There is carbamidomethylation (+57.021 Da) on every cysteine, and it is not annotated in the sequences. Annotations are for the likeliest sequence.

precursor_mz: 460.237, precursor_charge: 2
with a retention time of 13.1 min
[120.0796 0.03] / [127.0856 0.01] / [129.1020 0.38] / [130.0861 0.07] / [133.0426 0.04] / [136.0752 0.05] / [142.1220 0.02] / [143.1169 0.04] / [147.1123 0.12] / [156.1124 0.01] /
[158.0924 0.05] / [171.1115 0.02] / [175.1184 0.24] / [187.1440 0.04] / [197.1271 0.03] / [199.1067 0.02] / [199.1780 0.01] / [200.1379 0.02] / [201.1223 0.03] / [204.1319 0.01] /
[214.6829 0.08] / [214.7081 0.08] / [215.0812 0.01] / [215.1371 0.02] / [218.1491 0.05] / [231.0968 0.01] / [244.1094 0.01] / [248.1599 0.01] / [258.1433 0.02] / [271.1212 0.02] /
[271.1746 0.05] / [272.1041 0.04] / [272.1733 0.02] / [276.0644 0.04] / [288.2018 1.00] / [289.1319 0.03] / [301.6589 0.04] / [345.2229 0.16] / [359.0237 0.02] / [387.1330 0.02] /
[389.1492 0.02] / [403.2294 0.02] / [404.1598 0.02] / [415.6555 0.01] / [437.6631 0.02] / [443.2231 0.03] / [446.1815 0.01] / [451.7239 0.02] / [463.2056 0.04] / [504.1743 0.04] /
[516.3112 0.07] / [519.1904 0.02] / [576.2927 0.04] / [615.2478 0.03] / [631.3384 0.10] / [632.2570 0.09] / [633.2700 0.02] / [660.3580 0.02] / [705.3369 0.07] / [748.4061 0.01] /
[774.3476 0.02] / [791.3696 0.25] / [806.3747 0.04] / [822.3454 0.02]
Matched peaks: 175.1184 y1 +R | 288.2018 y2 +I | 403.2294 y3 +D | 516.3112 y4 +I | 631.3384 y5 +D | 791.3696 y6 +C | 289.1319 b2 +KC | 404.1598 b3 +D | 158.0924 y1-17 | 271.1746 y2-17 | 774.3476 y6-17 | 271.1212 b2-18 | 272.1041 b2-17 | 387.1330 b3-17 | 615.2478 b5-17 | 451.7239 parent-17^2 | 276.0644 int. CD | 389.1492 int. CDI | 504.1743 int. CDID | 133.0426 imm. C(cam)
Candidate: KCDIDIR, near certain, 99%
Chemical formula: C37H66N12O13S
Theoretical neutral mass: 918.4593 Da
Intensity explained: 53%
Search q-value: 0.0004
Neutral mass: 918.459 Da
Cleavage: one end was not made by the enzyme

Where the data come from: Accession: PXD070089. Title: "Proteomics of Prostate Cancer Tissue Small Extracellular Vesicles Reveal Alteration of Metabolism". The analysed material came from Mus musculus. Sample details: material: prostate tissue small extracellular vesicles; extract: ultracentrifugation with iodixanol density cushion. Digestion of the proteins employed trypsin. Recorded with HCD fragmentation (instrument: Q Exactive HF).